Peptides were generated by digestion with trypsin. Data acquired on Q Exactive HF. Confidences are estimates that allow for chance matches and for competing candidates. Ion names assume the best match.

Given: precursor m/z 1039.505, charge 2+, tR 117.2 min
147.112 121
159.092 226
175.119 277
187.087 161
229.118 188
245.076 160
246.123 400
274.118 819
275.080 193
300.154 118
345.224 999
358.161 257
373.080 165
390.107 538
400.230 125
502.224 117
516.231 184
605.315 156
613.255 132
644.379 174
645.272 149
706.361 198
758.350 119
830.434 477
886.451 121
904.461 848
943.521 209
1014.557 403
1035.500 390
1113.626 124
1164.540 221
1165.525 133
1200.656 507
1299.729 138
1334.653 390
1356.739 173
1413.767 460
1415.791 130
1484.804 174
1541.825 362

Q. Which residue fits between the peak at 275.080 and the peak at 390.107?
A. Observed difference: 115.027. Matching residue: aspartate (D). Residue mass: 115.027.

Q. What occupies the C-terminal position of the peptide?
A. R = arginine.

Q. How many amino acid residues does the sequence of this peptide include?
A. It has 21 residues.

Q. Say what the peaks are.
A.
175.119  y1 +R
345.224  y3 +GL
644.379  y6 +LAD
830.434  y8 +GE
943.521  y9 +I
1014.557  y10 +A
1113.626  y11 +V
1200.656  y12 +S
1299.729  y13 +V
1356.739  y14 +G
1413.767  y15 +G
1484.804  y16 +A
1541.825  y17 +G
275.080  b2 +C[Carbamidomethyl]N
390.107  b3 +D
373.080  b3-NH3
300.154  int(IGE)

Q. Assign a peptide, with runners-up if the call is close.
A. {"C[Carbamidomethyl]NDFGAGGVSVAIGELADGLR": 0.99}

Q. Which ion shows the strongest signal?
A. It is y3 at m/z 345.224: the last 3 residues (GLR), charge 1+.

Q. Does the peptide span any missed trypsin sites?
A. Zero.